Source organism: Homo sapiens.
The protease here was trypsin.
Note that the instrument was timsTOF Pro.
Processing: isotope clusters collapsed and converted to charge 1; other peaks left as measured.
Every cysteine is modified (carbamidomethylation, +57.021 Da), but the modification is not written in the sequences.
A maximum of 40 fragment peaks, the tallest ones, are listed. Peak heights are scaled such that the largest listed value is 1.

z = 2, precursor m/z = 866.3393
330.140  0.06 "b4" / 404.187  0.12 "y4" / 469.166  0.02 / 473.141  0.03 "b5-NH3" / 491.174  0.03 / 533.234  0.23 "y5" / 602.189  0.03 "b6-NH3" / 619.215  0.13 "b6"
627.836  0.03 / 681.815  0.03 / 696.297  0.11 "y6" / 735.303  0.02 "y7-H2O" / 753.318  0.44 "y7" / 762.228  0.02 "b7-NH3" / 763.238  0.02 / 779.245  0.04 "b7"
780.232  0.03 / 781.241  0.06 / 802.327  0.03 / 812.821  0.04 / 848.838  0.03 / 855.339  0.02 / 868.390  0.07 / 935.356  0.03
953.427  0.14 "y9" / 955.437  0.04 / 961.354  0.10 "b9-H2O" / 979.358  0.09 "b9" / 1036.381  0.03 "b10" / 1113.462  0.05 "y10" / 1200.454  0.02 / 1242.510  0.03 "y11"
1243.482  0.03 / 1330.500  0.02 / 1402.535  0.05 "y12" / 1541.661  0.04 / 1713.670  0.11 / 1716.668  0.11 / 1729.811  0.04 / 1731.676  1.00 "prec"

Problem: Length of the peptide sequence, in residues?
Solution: It has 16 residues.

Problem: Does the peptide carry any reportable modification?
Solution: The answer is no.

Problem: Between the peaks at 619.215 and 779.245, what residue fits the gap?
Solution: Between the peaks lies a gap of 160.030, matching cysteine (C) with carbamidomethylation, for which the residue mass is 160.031.

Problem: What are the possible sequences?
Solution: AGNSCECSLGYEGDGR
Confidence: 99%